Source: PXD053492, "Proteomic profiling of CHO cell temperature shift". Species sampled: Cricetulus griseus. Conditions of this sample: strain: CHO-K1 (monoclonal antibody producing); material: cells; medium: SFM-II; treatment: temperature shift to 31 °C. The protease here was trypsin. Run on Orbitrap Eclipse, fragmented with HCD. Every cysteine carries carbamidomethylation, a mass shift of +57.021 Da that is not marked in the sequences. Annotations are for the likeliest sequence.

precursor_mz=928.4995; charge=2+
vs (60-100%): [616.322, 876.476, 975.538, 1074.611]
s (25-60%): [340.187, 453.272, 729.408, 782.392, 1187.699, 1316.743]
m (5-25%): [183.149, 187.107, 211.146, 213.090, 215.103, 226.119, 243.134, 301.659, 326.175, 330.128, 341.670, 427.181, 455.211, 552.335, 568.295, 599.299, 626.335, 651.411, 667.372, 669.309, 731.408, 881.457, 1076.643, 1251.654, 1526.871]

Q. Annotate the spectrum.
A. 616.32 = y5, 729.41 = y6, 876.48 = y7, 975.54 = y8, 1074.61 = y9, 1187.70 = y10, 1316.74 = y11, 1526.87 = y13, 215.10 = b2, 330.13 = b3, 427.18 = b4, 669.31 = b6, 782.39 = b7, 881.46 = b8, 599.30 = y5-NH3, 187.11 = a2, 183.15 = int(PI-CO), 211.15 = int(PI), 243.13 = int(IE), 340.19 = int(PIE), 453.27 = int(PIEL), 455.21 = int(DPIE), 552.34 = int(PIELV), 651.41 = int(PIELVV)

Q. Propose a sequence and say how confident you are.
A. DVDPIELVVFLPALCR
Confidence: 99%

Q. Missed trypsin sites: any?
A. None.

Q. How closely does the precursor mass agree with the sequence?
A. Using the theoretical m/z of 928.5030, one obtains an error of -3.7 ppm.